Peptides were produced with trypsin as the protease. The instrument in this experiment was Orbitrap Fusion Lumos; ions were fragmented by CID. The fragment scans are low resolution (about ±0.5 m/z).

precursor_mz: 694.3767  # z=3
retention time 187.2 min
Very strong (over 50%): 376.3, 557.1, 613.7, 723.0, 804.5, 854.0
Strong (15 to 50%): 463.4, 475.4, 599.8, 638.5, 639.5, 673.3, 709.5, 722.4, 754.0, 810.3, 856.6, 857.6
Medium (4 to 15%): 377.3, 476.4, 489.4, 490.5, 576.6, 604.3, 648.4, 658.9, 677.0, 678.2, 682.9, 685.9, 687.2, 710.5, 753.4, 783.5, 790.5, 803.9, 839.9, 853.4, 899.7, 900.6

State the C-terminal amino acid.
K = lysine.

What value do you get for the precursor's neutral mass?
Result 2080.108 Da; calc: (m/z − 1.00728) × 3.

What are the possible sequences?
[TMT6plex]-LHEIC[Carbamidomethyl]DDIFAYVK[TMT6plex]
Confidence: 99%

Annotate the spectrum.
[(376.3, "y1"), (377.3, "y1 isotope"), (475.4, "y2"), (476.4, "y2 isotope"), (557.1, "b7^2+"), (613.7, "b8^2+"), (638.5, "y3"), (639.5, "y3 isotope"), (687.2, "b9^2+"), (709.5, "y4"), (710.5, "y4 isotope"), (722.4, "b10^2+ or b4"), (803.9, "b11^2+"), (853.4, "b12^2+"), (856.6, "y5")]

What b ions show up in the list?
b7, b8, b9, b11 and b12.

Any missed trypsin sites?
No, none.

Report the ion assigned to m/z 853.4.
The identity of the m/z 853.4 peak is b12^2+: the first 12 residues (LHEICDDIFAYV), charge 2+.